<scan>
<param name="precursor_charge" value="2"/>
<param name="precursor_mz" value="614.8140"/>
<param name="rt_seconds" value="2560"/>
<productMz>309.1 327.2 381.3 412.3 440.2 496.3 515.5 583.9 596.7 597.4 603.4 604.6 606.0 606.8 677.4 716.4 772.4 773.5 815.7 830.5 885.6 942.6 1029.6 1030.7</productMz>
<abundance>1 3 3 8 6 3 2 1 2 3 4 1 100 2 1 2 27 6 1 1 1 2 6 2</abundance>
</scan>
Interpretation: QASGIYLDYAK
Confidence in the match: secure
Modified residues: none
Molecular formula: C56H85N13O18
Calculated mass: 1227.6136 Da
Error: -0.1 ppm
Explained intensity: 85%
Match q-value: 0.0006
From protein: Glutamate--tRNA ligase (gltX, A0A1M5WLZ5)
Precursor neutral mass: 1227.613 Da
Fragment matches:
y3 381.3
y4 496.3
y6 772.4
y9 1029.6
b4-NH3 327.2
b5-NH3 440.2
b6-NH3 603.4
b8-H2O 830.5
precursor-H2O^2 606.0
y6+i 773.5
y9+i 1030.7

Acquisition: Experimental condition: medium: YCFA medium. Protease: trypsin. The fragmentation method was CID. Fragment tolerance: 0.5 m/z.